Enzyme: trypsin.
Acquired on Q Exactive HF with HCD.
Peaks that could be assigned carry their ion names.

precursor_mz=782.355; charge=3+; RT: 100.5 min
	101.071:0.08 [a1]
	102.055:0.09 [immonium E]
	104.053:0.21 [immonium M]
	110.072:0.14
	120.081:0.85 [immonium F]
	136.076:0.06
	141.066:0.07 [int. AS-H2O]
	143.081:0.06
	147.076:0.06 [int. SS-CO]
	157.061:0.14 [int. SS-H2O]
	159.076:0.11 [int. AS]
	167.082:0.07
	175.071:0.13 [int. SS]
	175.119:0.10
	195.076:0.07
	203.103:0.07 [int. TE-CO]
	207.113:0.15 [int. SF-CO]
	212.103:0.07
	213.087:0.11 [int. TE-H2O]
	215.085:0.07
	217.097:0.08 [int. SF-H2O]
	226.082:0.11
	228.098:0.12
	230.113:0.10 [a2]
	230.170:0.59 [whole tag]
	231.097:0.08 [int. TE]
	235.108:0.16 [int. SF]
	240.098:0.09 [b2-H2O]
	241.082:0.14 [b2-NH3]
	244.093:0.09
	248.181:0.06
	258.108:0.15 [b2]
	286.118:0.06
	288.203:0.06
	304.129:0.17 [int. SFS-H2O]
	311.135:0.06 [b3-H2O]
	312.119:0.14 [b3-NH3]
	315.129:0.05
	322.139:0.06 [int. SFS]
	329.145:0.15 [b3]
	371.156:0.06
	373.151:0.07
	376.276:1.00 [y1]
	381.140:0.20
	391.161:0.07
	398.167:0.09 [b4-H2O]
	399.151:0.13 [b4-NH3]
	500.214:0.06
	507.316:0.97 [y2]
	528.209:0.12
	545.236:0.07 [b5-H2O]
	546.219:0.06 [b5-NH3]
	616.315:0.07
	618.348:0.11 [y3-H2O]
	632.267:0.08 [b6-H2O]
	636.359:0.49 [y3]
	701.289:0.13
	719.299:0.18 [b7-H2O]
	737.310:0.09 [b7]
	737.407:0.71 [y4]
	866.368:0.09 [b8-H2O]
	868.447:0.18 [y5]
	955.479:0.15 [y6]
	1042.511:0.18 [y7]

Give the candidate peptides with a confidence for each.
QEASFSSFSSSSASSMTEMK(tmt) 99%